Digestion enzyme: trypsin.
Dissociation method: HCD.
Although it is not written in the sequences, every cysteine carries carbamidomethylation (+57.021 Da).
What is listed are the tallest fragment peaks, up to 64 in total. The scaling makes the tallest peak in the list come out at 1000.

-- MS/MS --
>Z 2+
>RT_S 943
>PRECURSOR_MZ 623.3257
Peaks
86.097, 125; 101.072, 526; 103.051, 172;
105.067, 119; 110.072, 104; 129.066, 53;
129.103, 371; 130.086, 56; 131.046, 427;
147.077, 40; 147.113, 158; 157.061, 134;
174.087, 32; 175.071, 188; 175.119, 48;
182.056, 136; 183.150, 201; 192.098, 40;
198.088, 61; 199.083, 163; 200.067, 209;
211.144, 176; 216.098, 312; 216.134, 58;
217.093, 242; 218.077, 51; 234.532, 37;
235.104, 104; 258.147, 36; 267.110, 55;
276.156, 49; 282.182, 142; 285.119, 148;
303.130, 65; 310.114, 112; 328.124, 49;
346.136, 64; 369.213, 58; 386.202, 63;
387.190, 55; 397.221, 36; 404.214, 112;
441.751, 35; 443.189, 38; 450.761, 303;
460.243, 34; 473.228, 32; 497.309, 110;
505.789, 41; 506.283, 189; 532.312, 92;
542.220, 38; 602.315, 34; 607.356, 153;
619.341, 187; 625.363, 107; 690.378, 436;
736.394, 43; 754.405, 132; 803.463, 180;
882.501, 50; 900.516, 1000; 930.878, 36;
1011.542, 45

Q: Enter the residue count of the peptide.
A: 11 residues in total.

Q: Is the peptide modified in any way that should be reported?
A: Yes, the peptide is modified: carbamylation on the N-terminus.

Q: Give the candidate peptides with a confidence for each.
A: (carb)-SSQPLASKQEK
Certainty: 99%
Also possible: none close

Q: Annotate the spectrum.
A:
| m/z | ion |
|---|---|
| 86.097 | Imm-L/I |
| 101.072 | Imm-Q |
| 103.051 | a1+ |
| 129.103 | y1-H2O+ |
| 130.086 | y1-NH3+ |
| 131.046 | b1+ |
| 147.113 | y1+ |
| 183.150 | int. PL-CO |
| 198.088 | int. SQ-H2O |
| 200.067 | b2-H2O+ |
| 211.144 | int. PL |
| 216.098 | int. SQ |
| 216.134 | int. SK |
| 218.077 | b2+ |
| 258.147 | y2-H2O+ |
| 276.156 | y2+ |
| 282.182 | int. PLA |
| 328.124 | b3-H2O+ |
| 346.136 | b3+ |
| 369.213 | int. PLAS |
| 386.202 | y3-H2O+ |
| 387.190 | y3-NH3+ |
| 404.214 | y3+ |
| 441.751 | y8-H2O++ |
| 443.189 | b4+ |
| 450.761 | y8++ |
| 497.309 | int. PLASK |
| 505.789 | y9-H2O++ |
| 506.283 | y9-NH3++ |
| 532.312 | y4+ |
| 602.315 | y5-NH3+ |
| 619.341 | y5+ |
| 625.363 | int. PLASKQ |
| 690.378 | y6+ |
| 803.463 | y7+ |
| 882.501 | y8-H2O+ |
| 900.516 | y8+ |
| 1011.542 | y9-NH3+ |

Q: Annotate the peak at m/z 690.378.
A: m/z 690.378 is labelled y6+, which refers to the last 6 residues (ASKQEK), charge 1+.